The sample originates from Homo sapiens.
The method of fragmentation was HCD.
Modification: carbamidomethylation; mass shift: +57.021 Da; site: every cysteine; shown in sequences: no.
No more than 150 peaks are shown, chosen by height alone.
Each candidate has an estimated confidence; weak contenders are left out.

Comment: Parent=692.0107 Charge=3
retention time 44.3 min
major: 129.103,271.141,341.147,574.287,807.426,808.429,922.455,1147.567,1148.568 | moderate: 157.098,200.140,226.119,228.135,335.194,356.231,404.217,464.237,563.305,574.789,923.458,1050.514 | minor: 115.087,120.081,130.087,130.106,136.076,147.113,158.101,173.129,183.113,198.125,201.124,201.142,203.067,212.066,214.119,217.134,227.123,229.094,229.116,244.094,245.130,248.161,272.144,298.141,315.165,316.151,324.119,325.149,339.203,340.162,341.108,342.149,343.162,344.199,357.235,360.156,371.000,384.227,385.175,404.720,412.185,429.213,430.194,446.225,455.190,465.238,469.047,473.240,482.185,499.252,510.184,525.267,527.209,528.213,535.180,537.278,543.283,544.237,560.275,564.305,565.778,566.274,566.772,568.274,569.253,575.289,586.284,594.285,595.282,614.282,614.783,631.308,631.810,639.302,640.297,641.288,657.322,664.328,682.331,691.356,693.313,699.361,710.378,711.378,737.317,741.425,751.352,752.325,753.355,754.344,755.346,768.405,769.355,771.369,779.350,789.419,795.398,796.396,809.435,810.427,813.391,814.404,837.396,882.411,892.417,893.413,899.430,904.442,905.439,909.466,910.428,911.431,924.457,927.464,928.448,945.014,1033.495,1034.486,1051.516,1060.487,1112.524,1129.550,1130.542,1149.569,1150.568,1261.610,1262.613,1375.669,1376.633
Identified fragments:
147.113	y1 +K
248.161	y2 +T
335.194	y3 +S
464.237	y4 +E
563.305	y5 +V
710.378	y6 +F
807.426	y7 +P
404.217	y7(2+)
922.455	y8 +D
1050.514	y9 +Q
1147.567	y10 +P
574.287	y10(2+)
1261.610	y11 +N
631.308	y11(2+)
157.098	b2 +GV
271.141	b3 +N
384.227	b4 +I
499.252	b5 +D
586.284	b6 +S
927.464	b9 +LNN
130.087	y1-NH3
446.225	y4-H2O
789.419	y7-H2O
904.442	y8-H2O
1033.495	y9-NH3
1129.550	y10-H2O
1130.542	y10-NH3
565.778	y10-NH3(2+)
837.396	y15-NH3(2+)
568.274	b6-H2O
569.253	b6-NH3
795.398	b8-H2O
910.428	b9-NH3
129.103	a2
356.231	a4
173.129	int SL-CO
183.113	int SL-H2O
198.125	int PQ-CO
200.140	int NI-CO
201.124	int SL
203.067	int DS
214.119	int VN
217.134	int PF-CO
226.119	int PQ
228.135	int NI
229.094	int NN
244.094	int QD
245.130	int PF
298.141	int IDS-H2O
315.165	int SLN
316.151	int IDS
340.162	int NPQ
341.147	int PQD
343.162	int NID
344.199	int PFV
360.156	int DPF
429.213	int SLNN
430.194	int NIDS
455.190	int NPQD
473.240	int PFVE
560.275	int PFVES
120.081	immonium F
130.106	a2 13C
158.101	b2 13C
201.142	int NI-CO 13C
227.123	int PQ 13C
272.144	b3 13C
342.149	int PQD 13C
357.235	a4 13C
404.720	y7(2+) 13C
465.238	y4 13C
564.305	y5 13C
566.274	y10-NH3(2+) 13C
566.772	y10-NH3(2+) 13C2
574.789	y10(2+) 13C
575.289	y10(2+) 13C2
631.810	y11(2+) 13C
711.378	y6 13C
796.396	b8-H2O 13C
808.429	y7 13C
809.435	y7 13C2
905.439	y8-H2O 13C
911.431	b9-NH3 13C
923.458	y8 13C
924.457	y8 13C2
1051.516	y9 13C
1148.568	y10 13C
1149.569	y10 13C2
1150.568	y10 13C3
1262.613	y11 13C
ID: GVNIDSLNNPQDPFVESTK
Confidence: secure
Alternative assignments: none in contention
PTMs: none; Chemical formula: C89H140N24O33; Intensity explained: 85%; Source protein: Cytochrome P450 3A5 (CYP3A5, P20815); Position in protein: 190-208; Species: Homo sapiens; Observed mass: 2073.010 Da